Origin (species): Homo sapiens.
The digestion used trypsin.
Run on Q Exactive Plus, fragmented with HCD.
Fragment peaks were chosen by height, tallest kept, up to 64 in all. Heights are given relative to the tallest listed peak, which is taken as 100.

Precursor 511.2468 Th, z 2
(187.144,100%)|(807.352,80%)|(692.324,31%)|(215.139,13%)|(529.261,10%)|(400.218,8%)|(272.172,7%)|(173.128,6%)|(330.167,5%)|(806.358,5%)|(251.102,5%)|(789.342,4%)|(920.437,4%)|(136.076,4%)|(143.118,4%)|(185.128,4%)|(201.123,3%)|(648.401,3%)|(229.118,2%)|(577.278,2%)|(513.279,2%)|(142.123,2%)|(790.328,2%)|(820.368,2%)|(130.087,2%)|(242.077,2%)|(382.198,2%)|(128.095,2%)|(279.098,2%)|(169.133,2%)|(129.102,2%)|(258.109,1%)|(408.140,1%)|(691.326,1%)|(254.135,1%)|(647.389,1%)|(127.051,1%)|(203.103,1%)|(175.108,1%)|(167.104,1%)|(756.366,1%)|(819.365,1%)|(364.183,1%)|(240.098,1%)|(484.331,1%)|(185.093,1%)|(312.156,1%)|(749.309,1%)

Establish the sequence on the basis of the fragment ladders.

For the precursor at m/z 511.2468 in charge state 2+, the neutral mass is 1020.479 Da.

The y-ion series, read from the C-terminus, with a start of 19.018 (water plus a proton):
y1 185.128: +166.110 = R(+10.01)
y3 400.218: +215.090 = a gap (could be N + T, or Q + S, in either order)
y4 529.261: +129.043 = E
y5 692.324: +163.063 = Y
y6 807.352: +115.028 = D
y7 920.437: +113.085 = L/I
What is left from the last y ion to MH+: 101.05 = T

b series, N-terminal residue first, counted from a proton (1.007):
b2 215.139: +214.132 = a gap (could be L/I + T, in either order)
b3 330.167: +115.028 = D

Putting the steps together: TLDYE<gap 215.090>R(+10). This is not a full sequence. L is written for L/I.

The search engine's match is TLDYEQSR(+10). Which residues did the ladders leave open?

QS accounts for the 215.090 gap (calc. 215.091).
Peptide mass: 1020.475 Da (calculated).

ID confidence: secure
Fragment ions:
136.08,immonium Y
185.13,y1
187.14,a2
201.12,int. LD-CO
215.14,b2
229.12,int. LD
240.10,int. EQ-H2O
251.10,int. DY-CO
258.11,int. EQ
279.10,int. DY
312.16,b3-H2O
330.17,b3
400.22,y3
408.14,int. DYE
529.26,y4
692.32,y5
789.34,y6-H2O
790.33,y6-NH3
807.35,y6
920.44,y7